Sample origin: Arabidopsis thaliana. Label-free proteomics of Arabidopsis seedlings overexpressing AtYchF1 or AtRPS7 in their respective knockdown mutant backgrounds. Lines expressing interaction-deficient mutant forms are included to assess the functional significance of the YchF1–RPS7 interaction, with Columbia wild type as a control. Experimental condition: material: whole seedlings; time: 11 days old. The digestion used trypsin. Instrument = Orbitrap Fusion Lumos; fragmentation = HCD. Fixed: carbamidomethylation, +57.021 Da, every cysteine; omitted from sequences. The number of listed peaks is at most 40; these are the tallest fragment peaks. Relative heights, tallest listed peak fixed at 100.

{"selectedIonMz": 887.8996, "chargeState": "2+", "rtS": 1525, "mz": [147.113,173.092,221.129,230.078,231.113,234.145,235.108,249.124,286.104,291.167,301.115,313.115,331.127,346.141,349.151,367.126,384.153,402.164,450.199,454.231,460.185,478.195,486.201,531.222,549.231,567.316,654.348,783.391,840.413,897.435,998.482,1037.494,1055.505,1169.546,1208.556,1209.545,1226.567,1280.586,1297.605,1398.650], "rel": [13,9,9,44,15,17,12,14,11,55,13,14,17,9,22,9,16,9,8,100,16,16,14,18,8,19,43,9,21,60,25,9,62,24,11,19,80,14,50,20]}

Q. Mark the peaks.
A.
- y1+ +K, 147.113
- y2+ +S, 234.145
- y3+ +G, 291.167
- y4+ +Y, 454.231
- y5+ +I, 567.316
- y6+ +S, 654.348
- y7+ +E, 783.391
- y8+ +G, 840.413
- y9+ +G, 897.435
- y10+ +T, 998.482
- y11+ +G, 1055.505
- y12+ +N, 1169.546
- y13+ +G, 1226.567
- y14+ +A, 1297.605
- y15+ +T, 1398.650
- b3+ +GGD, 230.078
- b5+ +FT, 478.195
- b6+ +A, 549.231
- y11-H2O+, 1037.494
- y13-H2O+, 1208.556
- y13-NH3+, 1209.545
- y14-NH3+, 1280.586
- b5-H2O+, 460.185
- b6-H2O+, 531.222
- a5+, 450.199
- internal-TA, 173.092
- internal-FT-CO, 221.129
- internal-FT-H2O, 231.113
- internal-FT, 249.124
- internal-GGES, 331.127

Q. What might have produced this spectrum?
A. GGDFTAGNGTGGESIYGSK [firm, 99%]